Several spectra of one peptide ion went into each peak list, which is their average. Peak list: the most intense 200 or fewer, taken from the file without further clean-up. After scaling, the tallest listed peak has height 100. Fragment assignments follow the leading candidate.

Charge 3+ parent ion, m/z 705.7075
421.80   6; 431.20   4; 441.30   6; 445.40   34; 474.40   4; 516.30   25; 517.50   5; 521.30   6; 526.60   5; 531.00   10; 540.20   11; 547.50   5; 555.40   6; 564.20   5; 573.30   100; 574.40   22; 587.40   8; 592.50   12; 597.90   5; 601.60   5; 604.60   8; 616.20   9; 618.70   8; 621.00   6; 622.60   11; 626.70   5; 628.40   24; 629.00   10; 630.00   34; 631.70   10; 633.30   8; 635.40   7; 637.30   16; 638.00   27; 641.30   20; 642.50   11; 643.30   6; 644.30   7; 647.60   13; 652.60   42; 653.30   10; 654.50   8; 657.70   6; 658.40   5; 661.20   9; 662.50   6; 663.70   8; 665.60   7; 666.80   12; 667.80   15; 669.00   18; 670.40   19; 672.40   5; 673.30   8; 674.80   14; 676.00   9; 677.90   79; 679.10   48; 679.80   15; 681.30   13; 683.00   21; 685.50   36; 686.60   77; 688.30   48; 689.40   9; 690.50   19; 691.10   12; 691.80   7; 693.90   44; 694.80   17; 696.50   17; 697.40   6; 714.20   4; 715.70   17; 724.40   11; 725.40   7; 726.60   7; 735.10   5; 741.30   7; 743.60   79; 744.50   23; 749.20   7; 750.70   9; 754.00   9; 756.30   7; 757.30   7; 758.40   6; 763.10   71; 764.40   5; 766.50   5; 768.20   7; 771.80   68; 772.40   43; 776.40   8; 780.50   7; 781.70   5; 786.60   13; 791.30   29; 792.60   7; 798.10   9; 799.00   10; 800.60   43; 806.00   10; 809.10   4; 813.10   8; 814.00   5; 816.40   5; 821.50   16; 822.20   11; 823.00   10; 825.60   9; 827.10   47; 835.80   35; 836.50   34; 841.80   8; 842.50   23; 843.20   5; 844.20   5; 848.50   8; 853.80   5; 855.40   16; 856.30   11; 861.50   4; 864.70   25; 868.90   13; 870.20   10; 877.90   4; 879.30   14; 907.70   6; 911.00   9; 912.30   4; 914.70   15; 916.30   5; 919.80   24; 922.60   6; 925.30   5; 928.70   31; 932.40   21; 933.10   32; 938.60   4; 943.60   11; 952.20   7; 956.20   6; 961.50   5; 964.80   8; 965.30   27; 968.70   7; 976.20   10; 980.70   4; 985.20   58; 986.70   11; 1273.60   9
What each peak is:
  445.40 y4
  516.30 y5 +A
  573.30 y6 +G
  686.60 y7 +I
  743.60 y8 +G
  842.50 y9 +V
  943.60 y10 +T
  641.30 y13++ +SHL
  879.30 y17++
  914.70 y18++ +A
  965.30 y19++ +T
  474.40 b5
  922.60 b9
  715.70 b14++
  800.60 b16++ +IG
  864.70 b18++ +AG
  928.70 b19++ +Q
  985.20 b20++ +L
  825.60 y9-NH3
  827.10 b17-H2O++
  574.40 y6 isotope
  744.50 y8 isotope
Sequence: GETADTFISHLTVGIGAGQLK
Posterior probability: 98%
PTMs: none; Chemical formula: C93H151N25O31; Theoretical neutral mass: 2114.1008 Da; Bond coverage: 16 of 20; Organism: Schizosaccharomyces pombe

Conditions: This one is from Schizosaccharomyces pombe. The spectra were recorded with CID fragmentation. Expect fragment mass errors of up to 0.5 m/z.